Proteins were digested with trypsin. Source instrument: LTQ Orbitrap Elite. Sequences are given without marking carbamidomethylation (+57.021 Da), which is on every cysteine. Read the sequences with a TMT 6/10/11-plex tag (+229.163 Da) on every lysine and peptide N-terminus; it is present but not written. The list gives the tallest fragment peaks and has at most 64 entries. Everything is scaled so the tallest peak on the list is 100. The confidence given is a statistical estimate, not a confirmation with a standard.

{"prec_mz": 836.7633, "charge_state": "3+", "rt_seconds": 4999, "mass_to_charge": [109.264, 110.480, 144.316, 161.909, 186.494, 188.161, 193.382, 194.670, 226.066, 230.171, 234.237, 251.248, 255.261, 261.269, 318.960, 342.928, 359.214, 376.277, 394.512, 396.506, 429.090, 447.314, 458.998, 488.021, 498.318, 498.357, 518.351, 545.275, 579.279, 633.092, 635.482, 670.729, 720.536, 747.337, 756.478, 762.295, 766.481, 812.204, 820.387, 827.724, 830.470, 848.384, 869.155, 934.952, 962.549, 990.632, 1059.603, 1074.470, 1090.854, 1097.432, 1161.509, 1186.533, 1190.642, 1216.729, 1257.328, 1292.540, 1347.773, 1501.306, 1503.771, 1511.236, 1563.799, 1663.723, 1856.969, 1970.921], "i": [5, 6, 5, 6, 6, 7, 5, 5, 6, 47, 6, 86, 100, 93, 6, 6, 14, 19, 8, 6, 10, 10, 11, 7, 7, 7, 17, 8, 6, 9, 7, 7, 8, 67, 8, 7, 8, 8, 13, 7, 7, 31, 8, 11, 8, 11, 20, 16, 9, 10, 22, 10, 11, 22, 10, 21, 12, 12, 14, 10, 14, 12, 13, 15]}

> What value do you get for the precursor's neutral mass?
2507.268 Da; that is (m/z − 1.00728) times 3.

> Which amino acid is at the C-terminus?
Lysine (K)

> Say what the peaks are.
intact tag at 230.171 | b(1)+ at 359.214 | y(1)+ at 376.277 | y(2)+ at 447.314 | y(3)+ at 518.351 | b(3)+ at 545.275 | b(5)+ at 747.337 | a(6)+ at 820.387 | b(6)+ at 848.384 | y(5)+ at 990.632 | b(8)+ at 1074.470 | b(9)+ at 1161.509 | y(7)+ at 1216.729 | b(10)+ at 1292.540 | y(8)+ at 1347.773

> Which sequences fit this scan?
1) EGESDTPESMPEKDAAK, probability 99%

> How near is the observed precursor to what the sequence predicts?
Taking 836.7629 as the calculated m/z, the error equals +0.4 ppm.